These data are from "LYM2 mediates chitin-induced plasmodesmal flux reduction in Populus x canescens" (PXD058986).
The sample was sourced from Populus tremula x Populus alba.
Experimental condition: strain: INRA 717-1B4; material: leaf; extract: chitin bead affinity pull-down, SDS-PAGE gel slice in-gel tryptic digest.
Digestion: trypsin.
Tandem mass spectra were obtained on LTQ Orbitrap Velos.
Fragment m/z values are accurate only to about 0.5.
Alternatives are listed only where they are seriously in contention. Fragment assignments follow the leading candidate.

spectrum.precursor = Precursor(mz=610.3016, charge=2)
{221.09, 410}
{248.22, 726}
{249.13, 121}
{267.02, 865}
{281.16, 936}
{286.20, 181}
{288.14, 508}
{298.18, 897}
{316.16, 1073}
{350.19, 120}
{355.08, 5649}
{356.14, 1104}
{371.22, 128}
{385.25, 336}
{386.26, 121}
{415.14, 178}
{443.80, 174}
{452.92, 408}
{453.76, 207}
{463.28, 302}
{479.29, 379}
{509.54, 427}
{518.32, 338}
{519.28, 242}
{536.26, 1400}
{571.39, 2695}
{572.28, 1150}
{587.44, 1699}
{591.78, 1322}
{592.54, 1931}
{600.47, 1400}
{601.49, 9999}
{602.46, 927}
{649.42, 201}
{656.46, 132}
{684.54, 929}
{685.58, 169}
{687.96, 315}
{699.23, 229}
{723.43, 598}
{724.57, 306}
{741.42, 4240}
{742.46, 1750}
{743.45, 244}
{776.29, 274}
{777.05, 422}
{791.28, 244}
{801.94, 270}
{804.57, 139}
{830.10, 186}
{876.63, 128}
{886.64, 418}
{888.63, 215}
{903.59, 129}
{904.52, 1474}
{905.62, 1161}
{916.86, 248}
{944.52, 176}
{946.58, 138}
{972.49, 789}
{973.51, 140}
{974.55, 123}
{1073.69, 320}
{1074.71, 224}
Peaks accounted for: 248.22 = y2 +TK, 385.25 = y3 +H, 571.39 = y5 +GE, 684.54 = y6 +L, 741.42 = y7 +G, 904.52 = y8 +Y, 452.92 = y8 2+, 509.54 = y9 2+ +L, 316.16 = b3 +(+27.99)-SSL, 479.29 = b4 +Y, 536.26 = b5 +G, 649.42 = b6 +L, 972.49 = b9 +GEH, 1073.69 = b10 +T, 723.43 = y7-H2O, 298.18 = b3-H2O, 518.32 = b5-H2O, 288.14 = a3, 601.49 = parent-H2O 2+, 386.26 = y3 isotope, 572.28 = y5 isotope, 685.58 = y6 isotope, 724.57 = y7-H2O isotope, 742.46 = y7 isotope, 973.51 = b9 isotope, 1074.71 = b10 isotope
First choice: (+27.99)-SSLYGLGEHTK
Confidence in the match: likely, 70%
Also possible: S(+27.99)SLYGLGEHTK (long shot, 10%); SS(+27.99)LYGLGEHTK (long shot, 10%)
The fragments leave the site open.
Observed mass: 1218.589 Da